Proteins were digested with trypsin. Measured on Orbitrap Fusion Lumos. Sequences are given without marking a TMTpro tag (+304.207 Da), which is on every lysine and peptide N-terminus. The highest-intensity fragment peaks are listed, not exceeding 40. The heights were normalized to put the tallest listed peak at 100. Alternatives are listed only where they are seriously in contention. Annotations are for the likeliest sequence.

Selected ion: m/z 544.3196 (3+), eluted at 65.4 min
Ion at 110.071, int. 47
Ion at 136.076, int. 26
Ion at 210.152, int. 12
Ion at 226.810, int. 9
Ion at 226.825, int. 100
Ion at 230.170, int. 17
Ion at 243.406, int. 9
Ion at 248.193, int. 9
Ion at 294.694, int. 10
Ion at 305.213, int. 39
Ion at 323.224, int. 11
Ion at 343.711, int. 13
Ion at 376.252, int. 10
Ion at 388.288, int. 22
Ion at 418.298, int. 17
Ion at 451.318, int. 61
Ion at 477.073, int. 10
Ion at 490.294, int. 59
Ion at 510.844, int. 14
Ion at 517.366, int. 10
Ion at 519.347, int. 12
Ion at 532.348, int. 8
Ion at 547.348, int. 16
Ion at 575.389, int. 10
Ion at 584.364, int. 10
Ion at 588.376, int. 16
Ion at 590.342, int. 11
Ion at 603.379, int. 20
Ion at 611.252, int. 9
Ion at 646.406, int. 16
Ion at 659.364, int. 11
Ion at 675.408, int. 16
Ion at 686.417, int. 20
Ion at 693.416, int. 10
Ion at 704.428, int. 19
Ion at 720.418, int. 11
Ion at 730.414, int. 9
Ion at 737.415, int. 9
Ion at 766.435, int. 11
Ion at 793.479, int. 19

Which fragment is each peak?
451.318  y1
588.376  y2
294.694  y2 2+
675.408  y3
418.298  b1
517.366  b2
646.406  b3
793.479  b4
110.071  H immonium
136.076  Y immonium
305.213  intact tag

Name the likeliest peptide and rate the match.
IVEFYSHK, almost certain

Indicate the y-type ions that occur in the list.
y1, y2 and y3.

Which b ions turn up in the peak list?
b1, b2, b3 and b4.